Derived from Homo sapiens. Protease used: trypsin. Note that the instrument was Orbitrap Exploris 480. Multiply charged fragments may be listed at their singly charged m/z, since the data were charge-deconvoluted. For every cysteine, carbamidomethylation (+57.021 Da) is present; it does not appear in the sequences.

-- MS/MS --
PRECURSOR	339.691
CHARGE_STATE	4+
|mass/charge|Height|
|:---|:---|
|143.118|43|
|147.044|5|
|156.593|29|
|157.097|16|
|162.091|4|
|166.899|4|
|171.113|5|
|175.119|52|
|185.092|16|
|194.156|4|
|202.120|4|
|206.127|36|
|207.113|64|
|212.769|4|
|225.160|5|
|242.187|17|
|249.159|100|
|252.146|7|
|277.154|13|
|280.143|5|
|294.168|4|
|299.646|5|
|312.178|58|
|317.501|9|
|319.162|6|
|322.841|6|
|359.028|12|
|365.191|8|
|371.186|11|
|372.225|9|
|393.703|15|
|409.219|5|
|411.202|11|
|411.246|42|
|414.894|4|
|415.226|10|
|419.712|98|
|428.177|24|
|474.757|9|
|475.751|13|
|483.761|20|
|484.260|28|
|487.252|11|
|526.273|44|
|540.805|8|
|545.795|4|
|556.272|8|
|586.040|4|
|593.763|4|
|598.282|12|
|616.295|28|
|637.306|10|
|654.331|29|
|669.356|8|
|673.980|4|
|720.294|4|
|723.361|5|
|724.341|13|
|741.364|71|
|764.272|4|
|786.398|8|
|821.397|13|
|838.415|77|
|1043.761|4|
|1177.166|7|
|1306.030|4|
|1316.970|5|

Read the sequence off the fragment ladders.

Precursor m/z 339.691, charge 4+, neutral mass 1354.735 Da.

Series: y; read from: C-terminus; start: water plus a proton (19.018):
y1 175.119: +156.101 = R
y2 312.178: +137.059 = H
y3 411.246: +99.068 = V
y4 526.273: +115.027 = D
y5 654.331: +128.058 = Q
y6 741.364: +87.033 = S
y7 838.415: +97.051 = P
Gap from the last y ion to MH+: 517.33 = an unassigned stretch

So far the sequence reads <517.33>PSQDVHR, with masses in place of the unread parts.

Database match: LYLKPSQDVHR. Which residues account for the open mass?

LYLK accounts for the 517.33 gap (calc. 517.326).
The whole peptide comes to 1354.736 Da, against 1354.735 measured.

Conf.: 0.99
Peak assignments: 156.593 y2²⁺ | 157.097 int. PS-CO | 175.119 y1 | 185.092 int. PS | 206.127 y3²⁺ | 242.187 int. LK | 249.159 a2 | 277.154 b2 | 280.143 y7³⁺ | 294.168 y2-H2O | 312.178 y2 | 322.841 y8³⁺ | 371.186 y6²⁺ | 372.225 b3-H2O | 411.202 y7-NH3²⁺ | 411.246 y3 | 414.894 y10³⁺ | 419.712 y7²⁺ | 428.177 int. PSQD | 474.757 y8-H2O²⁺ | 483.761 y8²⁺ | 526.273 y4 | 637.306 y5-NH3 | 654.331 y5 | 724.341 y6-NH3 | 741.364 y6 | 821.397 y7-NH3 | 838.415 y7